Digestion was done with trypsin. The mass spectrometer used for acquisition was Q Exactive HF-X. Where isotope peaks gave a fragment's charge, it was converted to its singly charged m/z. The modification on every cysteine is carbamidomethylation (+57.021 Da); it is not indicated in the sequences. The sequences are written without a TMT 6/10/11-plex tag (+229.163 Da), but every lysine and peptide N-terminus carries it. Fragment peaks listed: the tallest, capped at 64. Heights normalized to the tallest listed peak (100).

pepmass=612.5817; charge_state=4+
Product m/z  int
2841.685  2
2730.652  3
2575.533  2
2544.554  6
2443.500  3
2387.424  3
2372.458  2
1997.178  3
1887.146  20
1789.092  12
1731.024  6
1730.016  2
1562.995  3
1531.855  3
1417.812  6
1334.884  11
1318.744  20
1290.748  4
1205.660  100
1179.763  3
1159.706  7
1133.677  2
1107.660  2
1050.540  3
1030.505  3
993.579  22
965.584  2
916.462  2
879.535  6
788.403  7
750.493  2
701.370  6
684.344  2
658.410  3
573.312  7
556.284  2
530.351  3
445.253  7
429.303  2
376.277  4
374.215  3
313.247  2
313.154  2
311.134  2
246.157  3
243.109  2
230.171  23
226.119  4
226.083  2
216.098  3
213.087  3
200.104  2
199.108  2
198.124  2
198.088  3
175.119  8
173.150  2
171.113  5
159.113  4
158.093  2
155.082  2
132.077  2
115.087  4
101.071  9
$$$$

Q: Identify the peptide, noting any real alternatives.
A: YKENPDIVNQSQQAQAR
Estimated confidence: 99%
Alternative assignments: -

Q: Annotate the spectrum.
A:
- 175.119: y1 +R
- 246.157: y2 +A
- 374.215: y3 +Q
- 445.253: y4 +A
- 573.312: y5 +Q
- 701.370: y6 +Q
- 788.403: y7 +S
- 916.462: y8 +Q
- 1030.505: y9 +N
- 750.493: b2 +YK
- 879.535: b3 +E
- 993.579: b4 +N
- 1205.660: b6 +PD
- 1318.744: b7 +I
- 1417.812: b8 +V
- 1531.855: b9 +N
- 158.093: y1-NH3
- 556.284: y5-NH3
- 684.344: y6-NH3
- 965.584: a4
- 1290.748: a7
- 198.088: QS-H2O internal
- 200.104: QA internal
- 213.087: PD internal
- 216.098: QS internal
- 243.109: NQ internal
- 101.071: immonium Q
- 230.171: intact tag

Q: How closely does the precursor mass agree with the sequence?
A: The deviation from the calculated m/z of 612.5815 is +0.3 ppm.

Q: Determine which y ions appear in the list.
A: y1, y2, y3, y4, y5, y6, y7, y8 and y9.

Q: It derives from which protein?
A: E3 ubiquitin-protein ligase ARIH2 (ARIH2, O95376), residues 343 to 359.

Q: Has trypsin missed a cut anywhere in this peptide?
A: n = 1; after K2.